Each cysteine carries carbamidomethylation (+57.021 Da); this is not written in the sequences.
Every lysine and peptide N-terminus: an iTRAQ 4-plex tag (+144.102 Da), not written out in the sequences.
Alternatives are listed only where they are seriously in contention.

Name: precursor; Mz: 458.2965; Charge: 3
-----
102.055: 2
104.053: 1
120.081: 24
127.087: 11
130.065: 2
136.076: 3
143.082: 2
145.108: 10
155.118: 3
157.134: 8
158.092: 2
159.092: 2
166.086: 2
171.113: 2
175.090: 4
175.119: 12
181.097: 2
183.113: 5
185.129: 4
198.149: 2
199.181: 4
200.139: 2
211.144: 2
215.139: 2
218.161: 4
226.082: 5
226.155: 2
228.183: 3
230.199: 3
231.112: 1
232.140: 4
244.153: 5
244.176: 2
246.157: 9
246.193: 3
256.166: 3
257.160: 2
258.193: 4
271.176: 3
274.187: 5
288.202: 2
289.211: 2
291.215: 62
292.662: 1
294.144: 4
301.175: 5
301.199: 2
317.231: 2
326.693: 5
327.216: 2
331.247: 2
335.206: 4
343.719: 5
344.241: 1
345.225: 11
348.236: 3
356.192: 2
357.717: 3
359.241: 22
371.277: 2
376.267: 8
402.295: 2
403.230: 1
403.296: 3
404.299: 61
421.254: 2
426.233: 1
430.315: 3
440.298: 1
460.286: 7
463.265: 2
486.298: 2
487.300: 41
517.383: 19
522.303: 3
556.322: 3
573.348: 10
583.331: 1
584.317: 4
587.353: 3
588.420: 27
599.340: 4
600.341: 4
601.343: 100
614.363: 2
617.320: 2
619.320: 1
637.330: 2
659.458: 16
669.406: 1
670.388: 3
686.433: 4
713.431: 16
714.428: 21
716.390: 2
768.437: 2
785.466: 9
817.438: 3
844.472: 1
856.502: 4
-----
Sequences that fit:
1. TLQNIAALLK | 0.99
Chemical formula: C57[13C]6H113N15[15N]2O16
Monoisotopic mass: 1371.8693 Da
Precursor error: -1.2 ppm
Intensity explained: 63%
Backbone bonds with an ion: 9 of 9
Protein match: Conserved oligomeric Golgi complex subunit 7 (Cog7, Q3UM29)
Taxon: Mus musculus
Observed mass: 1371.868 Da
Order not fixed by the main ion series: none
Identified fragments:
143.082  AA internal
145.108  tag ion
157.134  IA-CO internal
185.129  IA internal
218.161  a1+
246.157  b1+
256.166  IAA internal
274.187  y1-NH3+
291.215  y1+
331.247  a2+
356.192  LQN internal
359.241  b2+
404.299  y2+
487.300  b3+
517.383  y3+
573.348  a4+
583.331  b4-H2O+
584.317  b4-NH3+
588.420  y4+
601.343  b4+
659.458  y5+
686.433  a5+
714.428  b5+
768.437  b6-NH3+
785.466  b6+
856.502  b7+

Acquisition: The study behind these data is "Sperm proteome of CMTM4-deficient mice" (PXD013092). The biological material was derived from Mus musculus. Proteins were digested with trypsin. Instrument = Q Exactive.